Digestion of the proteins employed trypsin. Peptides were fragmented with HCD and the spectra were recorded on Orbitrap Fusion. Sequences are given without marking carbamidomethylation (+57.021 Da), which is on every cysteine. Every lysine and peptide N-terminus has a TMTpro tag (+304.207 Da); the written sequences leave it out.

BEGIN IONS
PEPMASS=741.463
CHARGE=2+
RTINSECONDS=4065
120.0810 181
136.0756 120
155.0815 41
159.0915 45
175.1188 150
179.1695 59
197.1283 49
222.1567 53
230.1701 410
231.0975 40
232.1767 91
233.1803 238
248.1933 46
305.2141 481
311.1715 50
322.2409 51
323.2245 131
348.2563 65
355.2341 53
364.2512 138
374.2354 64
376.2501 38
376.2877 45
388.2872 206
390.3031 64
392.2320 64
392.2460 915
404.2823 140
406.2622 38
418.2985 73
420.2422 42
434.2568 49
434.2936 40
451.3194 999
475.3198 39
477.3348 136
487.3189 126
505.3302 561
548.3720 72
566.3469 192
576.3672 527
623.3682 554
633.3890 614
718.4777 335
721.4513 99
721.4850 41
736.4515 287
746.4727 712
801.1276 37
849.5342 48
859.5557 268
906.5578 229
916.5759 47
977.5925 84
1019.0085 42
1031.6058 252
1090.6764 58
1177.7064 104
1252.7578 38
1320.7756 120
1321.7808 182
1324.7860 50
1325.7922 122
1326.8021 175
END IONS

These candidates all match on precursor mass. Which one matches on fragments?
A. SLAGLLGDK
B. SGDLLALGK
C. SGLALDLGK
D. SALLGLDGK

Candidate A. A count of matched b and y ions gives 16 for A, 4 for B, 8 for C and 10 for D.

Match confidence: 99%
Assignments: 451.3194 is y1, 566.3469 is y2, 623.3682 is y3, 736.4515 is y4, 849.5342 is y5, 906.5578 is y6, 977.5925 is y7, 1090.6764 is y8, 392.2460 is b1, 505.3302 is b2, 576.3672 is b3, 633.3890 is b4, 746.4727 is b5, 859.5557 is b6, 916.5759 is b7, 1031.6058 is b8, 434.2936 is y1-NH3, 487.3189 is b2-H2O, 364.2512 is a1, 477.3348 is a2, 548.3720 is a3, 718.4777 is a5, 355.2341 is internal LAGL, 305.2141 is cleaved tag